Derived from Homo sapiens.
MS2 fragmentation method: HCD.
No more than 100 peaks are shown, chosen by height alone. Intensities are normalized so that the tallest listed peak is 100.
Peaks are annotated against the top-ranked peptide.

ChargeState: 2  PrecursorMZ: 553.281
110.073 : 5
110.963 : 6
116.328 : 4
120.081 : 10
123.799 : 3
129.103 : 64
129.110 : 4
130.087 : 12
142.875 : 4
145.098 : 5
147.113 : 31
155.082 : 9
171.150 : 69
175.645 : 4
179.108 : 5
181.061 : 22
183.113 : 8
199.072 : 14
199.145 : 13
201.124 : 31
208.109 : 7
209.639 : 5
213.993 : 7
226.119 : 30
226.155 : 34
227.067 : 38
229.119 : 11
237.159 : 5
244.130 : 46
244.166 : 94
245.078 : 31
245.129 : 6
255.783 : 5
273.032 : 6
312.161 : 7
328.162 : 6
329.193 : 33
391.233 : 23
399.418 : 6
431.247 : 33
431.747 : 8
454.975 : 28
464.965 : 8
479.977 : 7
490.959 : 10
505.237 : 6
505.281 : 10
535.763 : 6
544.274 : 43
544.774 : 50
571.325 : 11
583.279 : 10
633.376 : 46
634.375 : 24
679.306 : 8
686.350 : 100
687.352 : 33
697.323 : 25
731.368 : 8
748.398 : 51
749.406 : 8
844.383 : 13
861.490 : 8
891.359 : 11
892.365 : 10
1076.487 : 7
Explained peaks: 120.081: immonium F; 129.103: y1-H2O; 130.087: y1-NH3; 147.113: y1; 201.124: internal DL-CO; 226.155: y2-H2O; 227.067: b2-H2O; 229.119: internal DL; 244.130: internal DK; 244.166: y2; 245.078: b2; 245.129: internal FP; 391.233: y3; 431.247: y7 2+; 431.747: y7 2+ iso1; 505.281: y4; 544.274: parent-H2O 2+; 544.774: parent-NH3 2+; 583.279: b5-H2O; 633.376: y5; 634.375: y5 iso1; 697.323: b6-H2O; 731.368: y6-NH3; 748.398: y6; 749.406: y6 iso1; 844.383: b7-H2O; 861.490: y7
Proposed sequence: EDLDKNFPK - very strong, 99%
Modified residues: none
Molecular formula: C49H76N12O17
Matched intensity: 59%
Protein: Protein-lysine methyltransferase METTL21C (METTL21C, Q5VZV1)
Order not fixed by the main ion series: E1-D2